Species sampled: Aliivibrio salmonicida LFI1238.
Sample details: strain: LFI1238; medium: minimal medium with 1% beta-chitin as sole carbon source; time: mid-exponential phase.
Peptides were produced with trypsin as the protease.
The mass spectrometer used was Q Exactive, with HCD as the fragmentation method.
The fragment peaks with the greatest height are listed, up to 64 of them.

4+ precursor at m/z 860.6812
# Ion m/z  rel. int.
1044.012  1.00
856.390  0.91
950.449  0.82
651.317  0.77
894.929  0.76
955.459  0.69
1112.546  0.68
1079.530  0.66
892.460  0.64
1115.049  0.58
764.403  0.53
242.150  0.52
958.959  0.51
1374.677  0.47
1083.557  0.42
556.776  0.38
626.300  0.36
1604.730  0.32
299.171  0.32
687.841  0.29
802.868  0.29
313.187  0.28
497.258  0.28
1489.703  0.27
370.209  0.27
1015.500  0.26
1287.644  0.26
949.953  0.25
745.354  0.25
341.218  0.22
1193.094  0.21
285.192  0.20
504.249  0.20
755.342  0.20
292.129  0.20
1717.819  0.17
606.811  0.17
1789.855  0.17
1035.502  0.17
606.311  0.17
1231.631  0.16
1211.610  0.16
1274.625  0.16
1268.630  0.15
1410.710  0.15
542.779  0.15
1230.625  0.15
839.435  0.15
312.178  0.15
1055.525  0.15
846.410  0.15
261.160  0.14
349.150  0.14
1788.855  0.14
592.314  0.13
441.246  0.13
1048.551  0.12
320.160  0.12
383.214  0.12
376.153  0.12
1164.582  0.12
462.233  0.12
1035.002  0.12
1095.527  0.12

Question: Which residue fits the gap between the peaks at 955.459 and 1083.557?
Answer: The match is lysine (K): gap 128.098, residue mass 128.095.

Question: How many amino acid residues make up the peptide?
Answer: 31 residues in total.

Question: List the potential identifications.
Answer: KM[+15.9949]DLFIQYGVAAGIQALDDSGFKVTEENAHR - very high, 99%

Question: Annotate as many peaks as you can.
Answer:
- int IQ, 242.150
- int LF, 261.160
- int QY, 292.129
- int GIQ, 299.171
- y2+, 312.178
- int IQA, 313.187
- int YGV, 320.160
- int QYG, 349.150
- int AGIQ, 370.209
- int M[+15.9949]DL, 376.153
- y3+, 383.214
- int IQYG, 462.233
- y4+, 497.258
- b4+, 504.249
- b9++, 556.776
- b10++, 606.311
- y10-H2O++, 606.811
- y5+, 626.300
- b5+, 651.317
- y12++, 687.841
- y13++, 745.354
- y6+, 755.342
- b6+, 764.403
- y14++, 802.868
- y7+, 856.390
- b7+, 892.460
- y16++, 894.929
- y17-H2O++, 949.953
- y17-NH3++, 950.449
- y8+, 955.459
- y17++, 958.959
- y18++, 1015.500
- y19-H2O++, 1035.002
- y19-NH3++, 1035.502
- y19++, 1044.012
- b9-CH4SO+, 1048.551
- b8+, 1055.525
- y20++, 1079.530
- y9+, 1083.557
- b9-NH3+, 1095.527
- b9+, 1112.546
- y21++, 1115.049
- y22++, 1164.582
- y23++, 1193.094
- b10+, 1211.610
- y10+, 1230.625
- y10+ 13C, 1231.631
- y24++, 1274.625
- y11+, 1287.644
- y12+, 1374.677
- b13+, 1410.710
- y13+, 1489.703
- y14+, 1604.730
- y15+, 1717.819
- y16+, 1788.855
- y16+ 13C, 1789.855